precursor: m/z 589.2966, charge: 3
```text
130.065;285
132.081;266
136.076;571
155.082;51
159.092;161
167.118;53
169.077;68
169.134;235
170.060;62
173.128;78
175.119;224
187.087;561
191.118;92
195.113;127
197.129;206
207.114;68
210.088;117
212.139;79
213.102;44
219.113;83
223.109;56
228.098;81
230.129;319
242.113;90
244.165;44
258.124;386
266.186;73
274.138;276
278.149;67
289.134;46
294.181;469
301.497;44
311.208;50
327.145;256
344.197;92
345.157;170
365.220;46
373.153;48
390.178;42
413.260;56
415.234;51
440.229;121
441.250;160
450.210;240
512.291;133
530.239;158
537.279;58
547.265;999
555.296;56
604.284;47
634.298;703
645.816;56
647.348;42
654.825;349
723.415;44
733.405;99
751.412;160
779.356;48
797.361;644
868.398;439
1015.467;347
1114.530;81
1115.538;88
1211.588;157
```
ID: AWSLPPVFAYSPGAM[Oxidation]R
Reliability: 0.99
Not ruled out: -
Elemental formula: C83H120N20O21S
Theoretical neutral mass: 1764.8658 Da
Explained intensity: 79%
Bonds covered: 12 of 15
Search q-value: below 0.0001
Measured neutral mass: 1764.868 Da
Fragment matches:
136.076 → Y immonium
155.082 → int PG
159.092 → W immonium
167.118 → int PP-CO
169.134 → int PV-CO
175.119 → y1
191.118 → int FA-CO
195.113 → int PP
197.129 → int PV
219.113 → int FA
230.129 → a2
242.113 → int SPG
258.124 → b2
274.138 → y5++
294.181 → int PPV
327.145 → b3-H2O
344.197 → int PVF
345.157 → b3
373.153 → int PGAM[Oxidation]
390.178 → y7-H2O++
415.234 → int PVFA
440.229 → b4-H2O
441.250 → int PPVF
450.210 → y4
530.239 → y5-NH3
537.279 → b5-H2O
547.265 → y5
555.296 → b5
634.298 → y6
645.816 → y12-H2O++
654.825 → y12++
723.415 → a7
733.405 → b7-H2O
751.412 → b7
779.356 → y7-H2O
797.361 → y7
868.398 → y8
1015.467 → y9
1114.530 → y10
1115.538 → y10 13C
1211.588 → y11

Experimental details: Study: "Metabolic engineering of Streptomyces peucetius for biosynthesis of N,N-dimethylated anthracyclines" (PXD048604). Organism of origin: Streptomyces peucetius subsp. caesius. The digest was prepared with trypsin. Setup: Q Exactive HF, HCD.